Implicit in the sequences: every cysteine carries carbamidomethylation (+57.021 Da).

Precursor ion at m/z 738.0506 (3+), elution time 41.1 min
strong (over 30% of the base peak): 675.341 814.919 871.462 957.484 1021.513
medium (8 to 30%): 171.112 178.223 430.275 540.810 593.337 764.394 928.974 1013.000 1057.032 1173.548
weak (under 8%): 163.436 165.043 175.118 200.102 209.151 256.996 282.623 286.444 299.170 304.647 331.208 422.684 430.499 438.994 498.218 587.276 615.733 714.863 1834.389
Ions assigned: 175.118 [y1 +R]; 331.208 [y3 +GV]; 430.275 [y4 +V]; 593.337 [y5 +Y]; 1173.548 [y11]; 587.276 [y11++]; 714.863 [y13++ +RV]; 764.394 [y14++ +V]; 814.919 [y15++ +T]; 871.462 [y16++ +L]; 928.974 [y17++ +D]; 957.484 [y18++ +G]; 1021.513 [y19++ +Q]; 1057.032 [y20++ +A]; 171.112 [b2 +VA]; 299.170 [b3 +Q]; 1013.000 [y19-NH3++]; 200.102 [internal AQ]
Putative peptide: VAQGDLTVRVPADN(-17.03)AEYVGVR [70%]
Neutral mass: 2211.130 Da

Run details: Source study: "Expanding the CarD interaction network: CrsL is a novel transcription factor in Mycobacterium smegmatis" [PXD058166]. The sample was prepared from Mycolicibacterium smegmatis. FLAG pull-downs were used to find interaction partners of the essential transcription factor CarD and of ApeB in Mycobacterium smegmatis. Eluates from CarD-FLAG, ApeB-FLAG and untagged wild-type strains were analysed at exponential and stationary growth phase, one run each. Sample conditions: material: cells; genotype: CarD-FLAG; treatment: anhydrotetracycline induction; dose: 1 ng/mL anhydrotetracycline; time: stationary phase (24 h); medium: Middlebrook 7H9 with 0.2% glycerol and 0.05% Tween 80; extract: anti-FLAG immunoprecipitation eluate. Proteolysis was carried out with trypsin. Fragmentation was carried out by HCD, with Orbitrap Fusion Lumos as the instrument.